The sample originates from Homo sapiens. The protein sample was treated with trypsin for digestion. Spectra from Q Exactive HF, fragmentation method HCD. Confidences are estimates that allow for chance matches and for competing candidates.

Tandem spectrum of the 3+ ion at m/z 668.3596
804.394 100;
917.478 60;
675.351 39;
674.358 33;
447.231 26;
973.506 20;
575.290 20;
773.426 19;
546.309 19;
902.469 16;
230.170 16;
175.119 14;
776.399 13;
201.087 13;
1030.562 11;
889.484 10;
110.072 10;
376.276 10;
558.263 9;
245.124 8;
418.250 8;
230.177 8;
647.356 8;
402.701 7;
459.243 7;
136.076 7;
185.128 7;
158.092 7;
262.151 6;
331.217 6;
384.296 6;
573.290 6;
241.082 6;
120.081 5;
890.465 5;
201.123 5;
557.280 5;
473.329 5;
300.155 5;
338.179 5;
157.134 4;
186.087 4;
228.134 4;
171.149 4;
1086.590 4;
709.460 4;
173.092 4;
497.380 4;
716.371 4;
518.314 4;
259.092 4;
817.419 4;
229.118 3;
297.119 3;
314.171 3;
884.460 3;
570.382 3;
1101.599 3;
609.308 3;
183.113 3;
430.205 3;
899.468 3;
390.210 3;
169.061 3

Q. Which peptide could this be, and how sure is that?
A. [TMT6plex]-TSQEELLAEVVQGQSR
Conf.: very high

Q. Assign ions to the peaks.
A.
ion	m/z
int LA-CO	157.134
y1-NH3	158.092
int AE-CO	173.092
y1	175.119
int LA	185.128
int QG	186.087
int AE	201.087
int EV-CO	201.123
int VQ	228.134
int EV	229.118
intact tag	230.170
int EE-H2O	241.082
y2-NH3	245.124
int EE	259.092
y2	262.151
int AEV	300.155
int LAE	314.171
b1	331.217
y3	390.210
b2	418.250
y4-NH3	430.205
y4	447.231
a3	518.314
b3	546.309
y5-H2O	557.280
y5-NH3	558.263
y5	575.290
a4	647.356
y6	674.358
b4	675.351
y7	773.426
a5	776.399
b5	804.394
y8-H2O	884.460
a6	889.484
b6-H2O	899.468
y8	902.469
b6	917.478
y9	973.506
b7	1030.562
y10	1086.590
b8	1101.599

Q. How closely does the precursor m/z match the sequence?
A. From the calculated m/z, 668.3584, an error of +1.8 ppm follows.

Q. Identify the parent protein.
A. Zinc finger CCCH domain-containing protein 14 (ZC3H14, Q6PJT7), residues 389 to 404.

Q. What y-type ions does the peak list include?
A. y1, y2, y3, y4, y5, y6, y7, y8, y9 and y10.